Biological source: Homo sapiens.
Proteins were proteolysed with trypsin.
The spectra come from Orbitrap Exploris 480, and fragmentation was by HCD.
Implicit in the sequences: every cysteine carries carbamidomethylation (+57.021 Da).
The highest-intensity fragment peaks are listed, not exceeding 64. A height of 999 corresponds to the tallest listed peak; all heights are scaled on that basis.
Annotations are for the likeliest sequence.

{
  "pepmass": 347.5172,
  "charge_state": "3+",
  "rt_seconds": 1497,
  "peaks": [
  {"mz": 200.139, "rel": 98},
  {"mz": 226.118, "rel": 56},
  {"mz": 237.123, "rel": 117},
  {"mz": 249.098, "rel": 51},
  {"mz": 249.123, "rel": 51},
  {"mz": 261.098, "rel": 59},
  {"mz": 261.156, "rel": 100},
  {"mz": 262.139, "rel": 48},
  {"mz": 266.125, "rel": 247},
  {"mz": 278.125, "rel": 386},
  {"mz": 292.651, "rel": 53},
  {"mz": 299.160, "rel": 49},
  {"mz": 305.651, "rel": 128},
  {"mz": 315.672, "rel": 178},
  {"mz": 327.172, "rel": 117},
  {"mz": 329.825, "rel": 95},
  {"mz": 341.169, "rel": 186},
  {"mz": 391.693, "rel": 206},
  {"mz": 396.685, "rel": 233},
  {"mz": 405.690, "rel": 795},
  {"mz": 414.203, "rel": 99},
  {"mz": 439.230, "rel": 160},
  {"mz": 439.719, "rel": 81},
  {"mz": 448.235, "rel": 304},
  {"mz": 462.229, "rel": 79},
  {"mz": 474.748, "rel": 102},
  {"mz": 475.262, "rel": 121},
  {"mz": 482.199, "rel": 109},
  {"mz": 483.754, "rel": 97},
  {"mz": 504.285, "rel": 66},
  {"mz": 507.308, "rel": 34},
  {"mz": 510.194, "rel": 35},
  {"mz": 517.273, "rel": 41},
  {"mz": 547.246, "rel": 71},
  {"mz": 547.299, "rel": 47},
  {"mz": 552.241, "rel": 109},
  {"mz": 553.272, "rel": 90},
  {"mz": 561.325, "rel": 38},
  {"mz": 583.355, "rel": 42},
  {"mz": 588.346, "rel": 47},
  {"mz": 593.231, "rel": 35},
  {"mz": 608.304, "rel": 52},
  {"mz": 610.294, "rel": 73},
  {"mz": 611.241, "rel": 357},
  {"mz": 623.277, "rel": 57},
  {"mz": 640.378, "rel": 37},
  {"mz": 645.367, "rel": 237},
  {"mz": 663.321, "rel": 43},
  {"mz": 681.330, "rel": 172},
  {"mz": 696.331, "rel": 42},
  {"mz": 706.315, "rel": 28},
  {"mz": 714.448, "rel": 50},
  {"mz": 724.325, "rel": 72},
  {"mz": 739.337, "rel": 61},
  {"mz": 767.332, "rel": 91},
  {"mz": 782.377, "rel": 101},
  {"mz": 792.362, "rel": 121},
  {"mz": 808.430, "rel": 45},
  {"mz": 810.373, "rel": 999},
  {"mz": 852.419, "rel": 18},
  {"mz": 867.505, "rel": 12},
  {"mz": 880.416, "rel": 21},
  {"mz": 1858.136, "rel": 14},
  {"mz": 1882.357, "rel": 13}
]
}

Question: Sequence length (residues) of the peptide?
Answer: It has 10 residues.

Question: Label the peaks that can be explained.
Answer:
- 200.139: b2 +AK
- 553.272: b5 +TDH
- 610.294: b6 +G
- 305.651: b6 2+
- 681.330: b7 +A
- 341.169: b7 2+
- 810.373: b8 +E
- 405.690: b8 2+
- 462.229: b9 2+ +I
- 663.321: b7-H2O
- 792.362: b8-H2O
- 396.685: b8-H2O 2+
- 782.377: a8
- 266.125: internal HGA

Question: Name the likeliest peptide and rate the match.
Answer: AKTDHGAEIV
Certainty: very strong, 99%
Other candidates: none close

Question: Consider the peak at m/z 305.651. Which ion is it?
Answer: The signal at m/z 305.651 is annotated b6 2+: the first 6 residues (AKTDHG), charge 2+.

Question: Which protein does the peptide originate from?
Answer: Microtubule-associated protein tau (MAPT, P10636), residues 701 to 710.